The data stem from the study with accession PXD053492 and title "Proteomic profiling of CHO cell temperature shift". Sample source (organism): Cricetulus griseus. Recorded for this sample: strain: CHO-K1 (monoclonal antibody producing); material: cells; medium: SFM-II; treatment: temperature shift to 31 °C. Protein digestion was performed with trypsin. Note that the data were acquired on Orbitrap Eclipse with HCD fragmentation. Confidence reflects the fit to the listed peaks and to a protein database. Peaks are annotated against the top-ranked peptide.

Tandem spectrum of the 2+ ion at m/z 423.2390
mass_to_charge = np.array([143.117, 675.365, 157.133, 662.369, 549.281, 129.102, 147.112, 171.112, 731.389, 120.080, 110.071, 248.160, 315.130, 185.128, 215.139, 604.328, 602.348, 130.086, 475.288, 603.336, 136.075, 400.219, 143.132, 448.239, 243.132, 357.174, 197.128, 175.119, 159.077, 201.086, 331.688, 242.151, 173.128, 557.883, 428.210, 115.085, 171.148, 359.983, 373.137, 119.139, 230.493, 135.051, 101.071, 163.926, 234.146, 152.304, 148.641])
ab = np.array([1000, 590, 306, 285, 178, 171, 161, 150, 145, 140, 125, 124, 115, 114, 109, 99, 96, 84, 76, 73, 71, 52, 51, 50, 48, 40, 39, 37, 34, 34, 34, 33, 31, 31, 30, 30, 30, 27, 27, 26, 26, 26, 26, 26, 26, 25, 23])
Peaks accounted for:
ion	m/z
y1 +K	147.112
y2 +T	248.160
y4 +NI	475.288
y5 +E	604.328
y6 +A	675.365
b2 +GI	171.112
b3 +A	242.151
y1-H2O	129.102
y1-NH3	130.086
a2	143.117
int IA-CO	157.133
int IA	185.128
int IT-H2O	197.128
int AE	201.086
int IT	215.139
int AEN	315.130
int ENI	357.174
int IAEN	428.210
Peptide call: GIAENITK 0.98
Mods: none | Theoretical neutral mass: 844.4654 Da | Mass error: -2.3 ppm | Explained intensity: 65% | Bonds covered: 5 of 7 | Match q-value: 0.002 | Measured neutral mass: 844.463 Da